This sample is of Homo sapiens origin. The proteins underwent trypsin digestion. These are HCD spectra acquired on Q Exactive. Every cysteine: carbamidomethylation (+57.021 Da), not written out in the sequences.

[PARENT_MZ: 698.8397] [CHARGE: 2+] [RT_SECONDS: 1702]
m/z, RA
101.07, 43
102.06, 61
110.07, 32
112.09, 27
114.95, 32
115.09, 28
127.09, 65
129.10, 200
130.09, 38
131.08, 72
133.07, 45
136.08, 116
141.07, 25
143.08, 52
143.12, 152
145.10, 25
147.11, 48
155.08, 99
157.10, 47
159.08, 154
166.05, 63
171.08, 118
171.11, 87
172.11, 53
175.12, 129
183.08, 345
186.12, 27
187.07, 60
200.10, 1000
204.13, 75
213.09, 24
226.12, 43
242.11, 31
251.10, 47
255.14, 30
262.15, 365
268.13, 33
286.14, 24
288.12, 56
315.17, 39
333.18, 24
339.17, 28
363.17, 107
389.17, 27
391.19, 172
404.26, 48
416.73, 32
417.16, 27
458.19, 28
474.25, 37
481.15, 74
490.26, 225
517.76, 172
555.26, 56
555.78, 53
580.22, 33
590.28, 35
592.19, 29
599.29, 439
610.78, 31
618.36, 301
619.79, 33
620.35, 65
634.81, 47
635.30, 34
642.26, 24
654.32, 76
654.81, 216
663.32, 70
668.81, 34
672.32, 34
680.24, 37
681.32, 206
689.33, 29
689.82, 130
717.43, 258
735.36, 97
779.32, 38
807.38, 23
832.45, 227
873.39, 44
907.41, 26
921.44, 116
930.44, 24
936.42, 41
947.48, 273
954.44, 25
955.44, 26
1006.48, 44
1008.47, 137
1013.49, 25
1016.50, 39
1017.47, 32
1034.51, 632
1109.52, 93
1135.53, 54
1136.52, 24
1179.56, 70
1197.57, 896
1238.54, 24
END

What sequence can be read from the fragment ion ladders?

Charge 2+ and m/z 698.8397 put the neutral mass of the precursor at 1395.665 Da.

y ions read from the C-terminal end; the starting point is water plus a proton (19.018):
y1 175.12: +156.10 = R
y2 262.15: +87.03 = S
y3 391.19: +129.04 = E
y4 490.26: +99.07 = V
y5 618.36: +128.10 = K
y6 717.43: +99.07 = V
y7 832.45: +115.02 = D
y8 947.48: +115.03 = D
y9 1034.51: +87.03 = S
y10 1197.57: +163.06 = Y
Step from the last y ion to MH+: 199.10 = a gap consistent with A + Q

b ladder, read from the N-terminal end, beginning with a proton (1.007):
b2 200.10: +199.09 = a gap consistent with A + Q
b3 363.17: +163.07 = Y
b? 779.32: +416.15 = a stretch that the mass alone does not identify
b? 907.41: +128.09 = K
b? 1006.48: +99.07 = V
b? 1135.53: +129.05 = E
How far from the last b ion to MH+ minus water? 243.13 = a gap consistent with D + K, or R + S

Sequence with mass gaps: [gap 199.09]YSDDVKVESR.

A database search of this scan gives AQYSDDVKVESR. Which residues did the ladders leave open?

The gap of 199.09 is AQ, calculated 199.096.
Peptide mass: 1395.663 Da (calculated).

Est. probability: 99%
Annotation: 175.12 y1, 262.15 y2, 391.19 y3, 490.26 y4, 618.36 y5, 717.43 y6, 832.45 y7, 416.73 y7++, 947.48 y8, 474.25 y8++, 1034.51 y9, 517.76 y9++, 1197.57 y10, 599.29 y10++, 663.32 y11++, 200.10 b2, 363.17 b3, 779.32 b7, 907.41 b8, 1006.48 b9, 1135.53 b10, 1016.50 y9-H2O, 1017.47 y9-NH3, 1179.56 y10-H2O, 590.28 y10-H2O++, 654.32 y11-H2O++, 654.81 y11-NH3++, 183.08 b2-NH3, 172.11 a2, 251.10 int. YS, 417.16 int. SDDV, 481.15 int. YSDD, 101.07 imm. Q, 102.06 imm. E, 112.09 imm. R-NH3, 136.08 imm. Y